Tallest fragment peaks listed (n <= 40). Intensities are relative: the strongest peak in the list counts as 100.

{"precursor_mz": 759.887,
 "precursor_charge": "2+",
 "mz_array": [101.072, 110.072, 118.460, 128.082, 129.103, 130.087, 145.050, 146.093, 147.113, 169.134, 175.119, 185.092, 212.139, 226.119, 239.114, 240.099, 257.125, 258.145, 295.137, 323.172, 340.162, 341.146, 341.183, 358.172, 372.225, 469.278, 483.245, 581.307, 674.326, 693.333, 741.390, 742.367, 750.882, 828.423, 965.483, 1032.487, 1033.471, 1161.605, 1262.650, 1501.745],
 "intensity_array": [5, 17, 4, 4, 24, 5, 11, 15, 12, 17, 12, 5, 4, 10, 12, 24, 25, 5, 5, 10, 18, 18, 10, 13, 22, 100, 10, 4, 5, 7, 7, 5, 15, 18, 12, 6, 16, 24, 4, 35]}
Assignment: QQTPVHSGSQPPQK, probability 99%
Modifications: none; Elemental formula: C64H103N21O22; Backbone bonds with an ion: 8 of 13; Protein's organism: Mus musculus
Peaks accounted for:
469.278	y4
257.125	b2
240.099	b2-NH3
129.103	y1-H2O
1161.605	y11
372.225	y3
828.423	y8
341.146	b3-NH3
340.162	b3-H2O
110.072	imm(H)
1033.471	b10-NH3
750.882	parent-H2O 2+
358.172	b3
239.114	b2-H2O
965.483	y9
147.113	y1
483.245	y9 2+
323.172	QPP internal
226.119	QP internal
741.390	y7
1032.487	b10-H2O
130.087	y1-NH3
101.072	a1
674.326	b6-NH3
258.145	y2-NH3
1262.650	y12
581.307	y11 2+

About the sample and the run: Sample source (organism): Mus musculus. Protein digestion was performed with trypsin. What were the spectra measured on? Q Exactive HF. Peaks come from MaxQuant's processed lists, in which most multiply charged fragments are given as 1+.